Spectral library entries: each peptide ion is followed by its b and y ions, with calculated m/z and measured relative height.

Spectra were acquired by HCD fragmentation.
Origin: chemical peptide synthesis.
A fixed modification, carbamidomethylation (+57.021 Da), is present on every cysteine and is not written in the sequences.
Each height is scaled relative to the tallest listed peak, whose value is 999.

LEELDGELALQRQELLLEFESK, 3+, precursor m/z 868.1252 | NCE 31
147.113	112	y(1)
234.145	263	y(2)
243.134	999	b(2)
363.187	115	y(3)
372.177	548	b(3)
485.261	75	b(4)
510.256	293	y(4)
639.298	190	y(5)
696.380	72	y(11) 2+
752.383	141	y(6)
760.409	102	y(12) 2+
816.951	188	y(13) 2+
852.470	278	y(14) 2+
865.467	110	y(7)
909.012	258	y(15) 2+
973.533	110	y(16) 2+
1002.044	527	y(17) 2+
1059.557	930	y(18) 2+
1107.593	93	y(9)
1116.099	342	y(19) 2+
1180.621	495	y(20) 2+
1245.142	92	y(21) 2+

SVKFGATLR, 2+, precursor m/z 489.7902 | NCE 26
175.119	56	y(1)
187.108	94	b(2)
315.203	44	b(3)
389.251	21	y(3)
396.740	961	y(7) 2+
446.274	57	y(8) 2+
460.288	44	y(4)
462.271	161	b(4)
517.309	450	y(5)
519.293	13	b(5)
664.378	999	y(6)
792.473	389	y(7)

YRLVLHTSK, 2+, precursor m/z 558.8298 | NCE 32
147.113	576	y(1)
234.145	752	y(2)
320.172	171	b(2)
335.193	761	y(3)
391.737	768	b(6) 2+
433.256	472	b(3)
442.261	669	b(7) 2+
472.251	194	y(4)
485.777	541	b(8) 2+
532.324	337	b(4)
585.336	97	y(5)
645.408	999	b(5)
684.404	42	y(6)
782.467	809	b(6)
797.488	123	y(7)
883.515	196	b(7)
970.547	82	b(8)

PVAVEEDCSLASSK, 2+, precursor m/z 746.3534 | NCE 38
147.113	135	y(1)
197.128	956	b(2)
234.145	162	y(2)
268.166	999	b(3)
321.177	306	y(3)
367.234	102	b(4)
392.214	359	y(4)
496.277	31	b(5)
505.298	173	y(5)
592.330	140	y(6)
625.319	17	b(6)
740.346	31	b(7)
752.361	173	y(7)
867.388	116	y(8)
996.430	123	y(9)
1125.473	171	y(10)
1224.541	94	y(11)
1295.578	156	y(12)
1394.647	41	y(13)

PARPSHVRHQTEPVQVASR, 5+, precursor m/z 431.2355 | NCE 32
169.097	47	b(2)
175.119	206	y(1)
262.151	170	y(2)
323.675	77	b(6) 2+
325.198	41	b(3)
333.188	596	y(3)
389.548	86	b(10) 3+
423.230	256	b(11) 3+
432.257	900	y(4)
451.259	96	b(8) 2+
466.245	780	b(12) 3+
498.596	999	b(13) 3+
519.789	182	b(9) 2+
560.315	263	y(5)
583.818	173	b(10) 2+
626.326	48	y(11) 2+
634.342	90	b(11) 2+
646.342	45	b(6)
698.863	653	b(12) 2+
747.390	47	b(13) 2+
796.924	172	b(14) 2+

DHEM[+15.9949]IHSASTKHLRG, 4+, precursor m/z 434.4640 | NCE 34
241.645	999	y(4) 2+
253.093	439	b(2)
345.224	711	y(3)
382.136	181	b(3)
399.733	154	y(7) 2+
435.251	231	y(8) 2+
478.767	669	y(9) 2+
482.283	932	y(4)
529.171	165	b(4)
547.297	161	y(10) 2+
610.378	170	y(5)

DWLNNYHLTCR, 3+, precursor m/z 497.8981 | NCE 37
175.119	782	y(1)
302.114	406	b(2)
343.674	441	y(5) 2+
425.205	143	y(6) 2+
436.197	698	y(3)
482.227	173	y(7) 2+
539.248	271	y(8) 2+
549.281	999	y(4)
595.790	269	y(9) 2+
686.340	913	y(5)
849.404	342	y(6)
963.447	225	y(7)
1077.489	78	y(8)

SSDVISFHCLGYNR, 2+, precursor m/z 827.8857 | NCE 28
175.119	393	y(1)
290.098	687	b(3)
389.167	786	b(4)
452.225	120	y(3)
509.247	222	y(4)
577.264	436	y(9) 2+
622.331	160	y(5)
633.806	485	y(10) 2+
683.340	384	y(11) 2+
740.854	134	y(12) 2+
782.361	746	y(6)
784.370	196	y(13) 2+
919.420	895	y(7)
1066.489	443	y(8)
1153.521	999	y(9)
1266.605	446	y(10)

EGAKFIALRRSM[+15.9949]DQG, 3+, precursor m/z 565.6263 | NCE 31
187.071	350	b(2)
204.098	260	y(2)
258.108	56	b(3)
319.125	20	y(3)
525.261	130	y(9) 2+
533.272	105	b(5)
581.803	322	y(10) 2+
655.338	999	y(11) 2+
688.877	23	b(12) 2+
719.385	406	y(12) 2+
746.390	232	b(13) 2+
754.904	176	y(13) 2+
783.414	141	y(14) 2+

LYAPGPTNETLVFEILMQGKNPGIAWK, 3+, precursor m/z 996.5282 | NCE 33
147.113	231	y(1)
277.155	999	b(2)
333.192	356	y(2)
348.192	196	b(3)
404.229	432	y(3)
457.266	40	y(8) 2+
485.777	54	y(9) 2+
517.313	41	y(4)
549.806	60	y(10) 2+
574.335	52	y(5)
615.327	141	y(11) 2+
671.388	793	y(6)
671.869	129	y(12) 2+
728.411	61	y(13) 2+
785.430	335	y(7)
792.932	34	y(14) 2+
866.466	97	y(15) 2+
913.525	85	y(8)
916.000	84	y(16) 2+
970.547	514	y(9)
972.542	73	y(17) 2+
1023.066	99	y(18) 2+
1087.588	76	y(19) 2+
1098.605	267	y(10)
1144.609	88	y(20) 2+
1157.584	50	b(11)
1195.133	77	y(21) 2+
1207.625	67	b(22) 2+
1229.646	338	y(11)
1243.659	68	y(22) 2+
1256.652	84	b(12)
1272.170	117	y(23) 2+
1320.696	260	y(24) 2+
1342.730	199	y(12)
1455.814	43	y(13)
1584.857	67	y(14)
1731.925	81	y(15)

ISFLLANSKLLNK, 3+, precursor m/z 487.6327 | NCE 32
147.113	147	y(1)
201.123	397	b(2)
261.156	700	y(2)
348.192	594	b(3)
374.240	244	y(3)
408.751	127	y(7) 2+
444.269	361	y(8) 2+
461.276	110	b(4)
487.324	204	y(4)
500.811	717	y(9) 2+
557.353	537	y(10) 2+
574.360	7	b(5)
615.419	103	y(5)
630.887	290	y(11) 2+
674.403	434	y(12) 2+
702.451	214	y(6)
759.440	18	b(7)
816.494	489	y(7)
887.531	999	y(8)
974.567	39	b(9)
1000.615	664	y(9)
1087.651	44	b(10)
1113.699	143	y(10)

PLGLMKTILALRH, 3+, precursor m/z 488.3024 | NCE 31
156.077	999	y(1)
211.144	319	b(2)
268.166	62	b(3)
305.195	115	y(5) 2+
312.178	79	y(2)
381.250	136	b(4)
425.262	175	y(3)
496.299	528	y(4)
609.383	600	y(5)
626.882	582	y(11) 2+
640.385	68	b(6)
683.424	385	y(12) 2+
722.467	195	y(6)
823.515	363	y(7)

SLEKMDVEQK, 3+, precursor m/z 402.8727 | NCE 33
147.113	685	y(1)
201.123	455	b(2)
275.171	479	y(2)
330.166	41	b(3)
375.179	89	y(6) 2+
404.214	282	y(3)
439.226	333	y(7) 2+
503.282	483	y(4)
503.747	116	y(8) 2+
560.289	49	y(9) 2+
589.301	24	b(5)
618.309	649	y(5)
704.328	136	b(6)
749.350	999	y(6)
877.445	147	y(7)
1006.487	42	y(8)